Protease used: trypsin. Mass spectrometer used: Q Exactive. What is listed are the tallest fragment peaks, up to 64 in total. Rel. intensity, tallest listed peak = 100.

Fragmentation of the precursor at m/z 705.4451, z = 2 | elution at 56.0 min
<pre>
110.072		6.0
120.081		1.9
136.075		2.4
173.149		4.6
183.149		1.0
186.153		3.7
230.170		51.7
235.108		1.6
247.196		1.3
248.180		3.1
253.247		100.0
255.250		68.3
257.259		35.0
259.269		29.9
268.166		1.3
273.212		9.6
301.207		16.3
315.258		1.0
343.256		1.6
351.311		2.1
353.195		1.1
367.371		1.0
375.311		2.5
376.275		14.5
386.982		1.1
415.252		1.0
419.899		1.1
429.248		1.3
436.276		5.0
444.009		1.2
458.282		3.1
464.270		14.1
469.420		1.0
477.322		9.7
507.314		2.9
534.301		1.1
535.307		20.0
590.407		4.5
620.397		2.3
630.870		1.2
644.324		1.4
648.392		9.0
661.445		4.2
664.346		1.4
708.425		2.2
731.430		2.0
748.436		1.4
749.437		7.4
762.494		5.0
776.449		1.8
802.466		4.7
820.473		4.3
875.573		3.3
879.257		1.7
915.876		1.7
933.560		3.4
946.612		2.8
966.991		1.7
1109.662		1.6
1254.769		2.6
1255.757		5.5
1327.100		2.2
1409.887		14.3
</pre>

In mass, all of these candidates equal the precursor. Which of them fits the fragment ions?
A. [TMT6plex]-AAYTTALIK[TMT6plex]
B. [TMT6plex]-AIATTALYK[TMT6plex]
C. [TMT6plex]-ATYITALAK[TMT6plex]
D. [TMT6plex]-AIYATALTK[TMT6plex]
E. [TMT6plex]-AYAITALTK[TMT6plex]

Option E: [TMT6plex]-AYAITALTK[TMT6plex].

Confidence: 0.99
Ion assignments:
376.275	y1
477.322	y2
590.407	y3
661.445	y4
762.494	y5
875.573	y6
946.612	y7
301.207	b1
464.270	b2
535.307	b3
648.392	b4
749.437	b5
820.473	b6
933.560	b7
731.430	b5-H2O
802.466	b6-H2O
273.212	a1
436.276	a2
507.314	a3
620.397	a4
136.075	Y immonium
230.170	whole tag